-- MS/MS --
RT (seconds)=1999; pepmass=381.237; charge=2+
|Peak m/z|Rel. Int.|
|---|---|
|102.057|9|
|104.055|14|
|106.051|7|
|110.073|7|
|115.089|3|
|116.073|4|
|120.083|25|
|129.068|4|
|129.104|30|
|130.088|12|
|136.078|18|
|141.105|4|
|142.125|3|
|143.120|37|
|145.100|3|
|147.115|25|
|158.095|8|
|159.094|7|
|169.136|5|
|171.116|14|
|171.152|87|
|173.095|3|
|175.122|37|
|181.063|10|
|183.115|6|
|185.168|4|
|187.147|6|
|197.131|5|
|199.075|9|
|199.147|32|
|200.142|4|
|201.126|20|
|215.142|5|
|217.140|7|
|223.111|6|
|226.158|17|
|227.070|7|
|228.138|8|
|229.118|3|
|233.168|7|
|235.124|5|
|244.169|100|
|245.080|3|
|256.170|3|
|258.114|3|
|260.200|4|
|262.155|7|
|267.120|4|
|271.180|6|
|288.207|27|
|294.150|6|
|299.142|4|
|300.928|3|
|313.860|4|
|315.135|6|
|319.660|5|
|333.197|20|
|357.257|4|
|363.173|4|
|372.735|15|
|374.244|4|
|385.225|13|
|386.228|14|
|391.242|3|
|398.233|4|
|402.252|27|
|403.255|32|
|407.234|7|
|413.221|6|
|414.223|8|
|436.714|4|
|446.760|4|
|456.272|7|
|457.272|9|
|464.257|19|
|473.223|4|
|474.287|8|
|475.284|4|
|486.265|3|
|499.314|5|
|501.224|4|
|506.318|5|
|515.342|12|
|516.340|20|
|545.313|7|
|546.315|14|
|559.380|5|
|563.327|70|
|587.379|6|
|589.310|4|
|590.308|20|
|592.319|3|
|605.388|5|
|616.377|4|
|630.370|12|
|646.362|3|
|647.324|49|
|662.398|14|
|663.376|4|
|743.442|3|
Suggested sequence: VVVGYPK
Chance of being right: 0.99
Mods: none; Elemental formula: C37H60N8O9
Ion assignments:
| m/z | ion |
|---|---|
| 129.104 | y1-H2O |
| 130.088 | y1-NH3 |
| 136.078 | Y immonium |
| 147.115 | y1 |
| 171.152 | a2 |
| 199.147 | b2 |
| 226.158 | y2-H2O |
| 244.169 | y2 |
| 256.170 | int(VVG) |
| 407.234 | y3 |
| 464.257 | y4 |
| 563.327 | y5 |
| 662.398 | y6 |

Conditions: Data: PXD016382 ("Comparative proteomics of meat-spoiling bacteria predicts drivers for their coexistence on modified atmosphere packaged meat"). Conditions of this sample: material: bacterial cells; medium: meat simulation medium; time: exponential growth phase. The proteins were cleaved with trypsin. The peptide ions were fragmented by HCD; the mass spectrometer was Q Exactive HF-X.